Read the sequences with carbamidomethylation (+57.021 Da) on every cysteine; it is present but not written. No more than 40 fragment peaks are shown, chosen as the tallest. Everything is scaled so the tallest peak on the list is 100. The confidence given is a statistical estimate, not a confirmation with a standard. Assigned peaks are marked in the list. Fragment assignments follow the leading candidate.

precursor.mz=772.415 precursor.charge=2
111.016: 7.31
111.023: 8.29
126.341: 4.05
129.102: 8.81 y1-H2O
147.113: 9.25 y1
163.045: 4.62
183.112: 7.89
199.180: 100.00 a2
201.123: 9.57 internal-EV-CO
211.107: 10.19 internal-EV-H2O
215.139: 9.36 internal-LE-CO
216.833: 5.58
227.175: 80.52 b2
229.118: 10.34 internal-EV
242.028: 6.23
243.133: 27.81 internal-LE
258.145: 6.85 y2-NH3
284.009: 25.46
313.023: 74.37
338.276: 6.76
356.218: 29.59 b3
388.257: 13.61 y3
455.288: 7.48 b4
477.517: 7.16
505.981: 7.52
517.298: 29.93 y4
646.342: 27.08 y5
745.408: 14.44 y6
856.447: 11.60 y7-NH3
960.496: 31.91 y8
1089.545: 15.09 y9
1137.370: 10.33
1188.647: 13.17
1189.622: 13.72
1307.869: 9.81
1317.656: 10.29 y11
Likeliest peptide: LLEVQ[Deamidated]SQVEELQK
How sure: very strong
Chemical formula: C67H114N16O25 | Calculated monoisotopic mass: 1542.8141 Da | Bonds covered: 9 of 12 | Source protein: Protein Hook homolog 3 (HOOK3, Q86VS8) | Protein's organism: Homo sapiens | Order taken from the database: S6-Q7, L11-Q12

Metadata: Material from Homo sapiens was analysed. Proteolysis: trypsin. Fragmentation | HCD.